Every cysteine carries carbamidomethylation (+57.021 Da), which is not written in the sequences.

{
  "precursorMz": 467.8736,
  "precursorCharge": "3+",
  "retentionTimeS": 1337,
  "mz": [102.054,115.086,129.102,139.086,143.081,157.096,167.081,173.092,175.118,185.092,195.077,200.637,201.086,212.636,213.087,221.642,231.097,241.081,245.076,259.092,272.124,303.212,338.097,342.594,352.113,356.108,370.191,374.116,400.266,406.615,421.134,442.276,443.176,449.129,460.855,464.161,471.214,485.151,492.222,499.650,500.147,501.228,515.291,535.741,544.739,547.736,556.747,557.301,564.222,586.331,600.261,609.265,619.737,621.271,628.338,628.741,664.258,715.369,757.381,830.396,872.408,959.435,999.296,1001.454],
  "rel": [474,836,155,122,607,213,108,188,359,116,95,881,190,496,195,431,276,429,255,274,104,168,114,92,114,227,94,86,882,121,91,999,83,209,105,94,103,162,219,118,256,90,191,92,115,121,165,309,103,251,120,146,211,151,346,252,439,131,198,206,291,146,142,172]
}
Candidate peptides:
1) [+42.0106]-AAEEEDEADPKR: 0.99
Modified residues: acetylation on the N-terminus
Molecular formula: C56H88N16O26
Precursor mass error: -4.7 ppm
Bond coverage: 10 of 11
Source protein: Parathymosin (PTMS, P20962)
Organism: Homo sapiens
Residues the ladder does not order: A1-A2
Annotated peaks: 102.054 (immonium E), 157.096 (a2), 167.081 (b2-H2O), 175.118 (y1), 185.092 (b2), 200.637 (y3++), 303.212 (y2), 356.108 (int. EED-H2O), 374.116 (int. EED), 400.266 (y3), 443.176 (b4), 471.214 (y8-H2O++), 515.291 (y4), 535.741 (y9-H2O++), 544.739 (y9++), 586.331 (y5), 600.261 (y10-H2O++), 609.265 (y10++), 715.369 (y6), 830.396 (y7), 959.435 (y8)

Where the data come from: The sample was prepared from Homo sapiens. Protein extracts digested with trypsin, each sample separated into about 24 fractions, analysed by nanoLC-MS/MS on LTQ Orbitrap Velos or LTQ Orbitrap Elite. The protease used was trypsin. Dissociation method: HCD.